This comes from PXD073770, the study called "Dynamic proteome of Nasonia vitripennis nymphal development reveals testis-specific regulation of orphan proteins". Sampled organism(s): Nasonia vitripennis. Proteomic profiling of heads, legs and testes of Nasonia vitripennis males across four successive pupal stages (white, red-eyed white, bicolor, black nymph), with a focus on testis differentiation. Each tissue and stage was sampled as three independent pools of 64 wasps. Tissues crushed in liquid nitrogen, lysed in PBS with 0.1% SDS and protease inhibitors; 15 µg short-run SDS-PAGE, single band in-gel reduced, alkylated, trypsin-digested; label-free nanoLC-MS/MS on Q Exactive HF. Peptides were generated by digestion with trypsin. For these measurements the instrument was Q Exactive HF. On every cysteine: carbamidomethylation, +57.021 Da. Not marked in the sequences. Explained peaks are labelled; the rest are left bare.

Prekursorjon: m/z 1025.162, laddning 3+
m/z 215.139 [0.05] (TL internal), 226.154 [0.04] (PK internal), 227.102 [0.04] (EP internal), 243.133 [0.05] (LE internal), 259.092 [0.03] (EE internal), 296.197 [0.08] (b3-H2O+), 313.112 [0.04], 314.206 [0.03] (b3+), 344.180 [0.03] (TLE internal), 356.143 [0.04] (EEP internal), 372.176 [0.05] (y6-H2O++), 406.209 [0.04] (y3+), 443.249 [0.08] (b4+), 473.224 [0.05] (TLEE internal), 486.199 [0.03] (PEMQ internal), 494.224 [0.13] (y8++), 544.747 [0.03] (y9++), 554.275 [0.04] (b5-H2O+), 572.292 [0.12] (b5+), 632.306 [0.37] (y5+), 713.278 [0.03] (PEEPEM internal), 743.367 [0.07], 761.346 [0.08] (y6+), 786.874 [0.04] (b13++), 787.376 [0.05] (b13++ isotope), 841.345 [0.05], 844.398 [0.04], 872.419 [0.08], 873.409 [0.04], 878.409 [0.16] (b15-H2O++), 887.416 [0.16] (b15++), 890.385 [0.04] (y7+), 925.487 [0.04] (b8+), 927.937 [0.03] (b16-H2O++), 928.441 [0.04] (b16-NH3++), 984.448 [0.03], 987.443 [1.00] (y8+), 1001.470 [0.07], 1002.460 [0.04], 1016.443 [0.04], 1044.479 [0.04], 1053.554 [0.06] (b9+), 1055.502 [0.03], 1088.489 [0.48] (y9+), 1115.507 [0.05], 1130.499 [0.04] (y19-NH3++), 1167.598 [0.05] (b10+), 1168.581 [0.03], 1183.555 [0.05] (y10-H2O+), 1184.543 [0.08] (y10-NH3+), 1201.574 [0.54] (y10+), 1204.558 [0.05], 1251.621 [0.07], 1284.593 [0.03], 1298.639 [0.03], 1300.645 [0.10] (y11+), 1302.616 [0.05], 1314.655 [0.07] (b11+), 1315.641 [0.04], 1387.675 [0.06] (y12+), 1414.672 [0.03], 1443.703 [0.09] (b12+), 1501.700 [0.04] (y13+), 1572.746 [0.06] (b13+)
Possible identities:
1. VTLEEPKQQNFEENSVLTPEEPEMQK 99%
Modifications: none; Elemental formula: C132H209N33O49S; Theoretical neutral mass: 3072.4598 Da; Explained intensity: 83%; Backbone bonds with an ion: 18 of 25; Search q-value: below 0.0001; Organism: Nasonia vitripennis; Neutral mass: 3072.464 Da; Order not shown by the fragments: V1-L3, P6-Q8, P22-E23, M24-K26